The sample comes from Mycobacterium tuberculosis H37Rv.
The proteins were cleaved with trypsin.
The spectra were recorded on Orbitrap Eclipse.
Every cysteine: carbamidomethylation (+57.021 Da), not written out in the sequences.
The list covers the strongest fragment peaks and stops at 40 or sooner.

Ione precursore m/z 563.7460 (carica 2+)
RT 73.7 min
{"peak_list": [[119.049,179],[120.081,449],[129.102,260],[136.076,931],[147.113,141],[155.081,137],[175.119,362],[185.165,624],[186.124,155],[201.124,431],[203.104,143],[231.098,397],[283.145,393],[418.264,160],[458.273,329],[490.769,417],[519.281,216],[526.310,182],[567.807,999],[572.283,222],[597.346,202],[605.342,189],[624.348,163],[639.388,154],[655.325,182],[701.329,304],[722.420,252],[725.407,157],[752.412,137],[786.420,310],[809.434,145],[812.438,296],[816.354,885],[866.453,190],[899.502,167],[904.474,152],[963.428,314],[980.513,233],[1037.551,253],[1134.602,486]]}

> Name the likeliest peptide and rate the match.
YFDEYFSR
Estimated confidence: secure, 99%

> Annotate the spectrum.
{"175.119": "y1+", "572.283": "y4+", "701.329": "y5+", "816.354": "y6+", "963.428": "y7+", "283.145": "a2+", "120.081": "Imm-F", "136.076": "Imm-Y"}
Probably co-isolated: LVTEIPGPASQALTHR, 3+, precursor 563.98. Ions: y4+ 526.310, y5+ 597.346, y6+ 725.407, y7+ 812.438, y10+ 1037.551, y11+ 1134.602